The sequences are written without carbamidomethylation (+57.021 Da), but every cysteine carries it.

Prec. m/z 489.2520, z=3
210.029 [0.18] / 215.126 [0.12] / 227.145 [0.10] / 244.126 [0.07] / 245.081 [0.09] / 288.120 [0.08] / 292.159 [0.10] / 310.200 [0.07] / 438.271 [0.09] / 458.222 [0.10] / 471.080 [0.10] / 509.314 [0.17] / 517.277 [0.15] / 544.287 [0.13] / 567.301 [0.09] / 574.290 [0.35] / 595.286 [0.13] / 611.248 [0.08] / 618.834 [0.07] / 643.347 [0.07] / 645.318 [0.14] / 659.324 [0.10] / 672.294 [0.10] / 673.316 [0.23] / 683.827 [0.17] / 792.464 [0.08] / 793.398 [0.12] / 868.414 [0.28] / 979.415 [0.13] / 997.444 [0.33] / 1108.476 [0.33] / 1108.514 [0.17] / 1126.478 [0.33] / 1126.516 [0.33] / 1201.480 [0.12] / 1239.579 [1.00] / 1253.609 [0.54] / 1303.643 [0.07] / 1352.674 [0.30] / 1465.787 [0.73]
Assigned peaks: 1239.579 = y10, 1126.478 = y9, 997.444 = y8, 1108.476 = y9-H2O, 1352.674 = y11, 868.414 = y7, 509.314 = y4, 438.271 = y3
Proposed sequence: LLIEEDEDAYKK
Chance of being right: 99%
Not ruled out: none found
Modified residues: none | Elemental formula: C65H104N14O24 | Calculated monoisotopic mass: 1464.7348 Da | Bond coverage: 7 of 11 | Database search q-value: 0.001 | Protein: 60S ribosomal protein L5-B (rpl5.L, Q8AVI7) | Location: 210-221 | Species: Xenopus laevis | Neutral mass: 1464.734 Da

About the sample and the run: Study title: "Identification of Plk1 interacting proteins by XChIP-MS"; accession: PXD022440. The sample derives from Xenopus laevis. Experimental condition: material: chromatin immunoprecipitate from sperm nuclei replicated in egg extract; extract: formaldehyde cross-linked chromatin immunoprecipitation, in-gel tryptic digest. Peptides were generated by digestion with trypsin. Mass spectrometer used: TripleTOF 4600.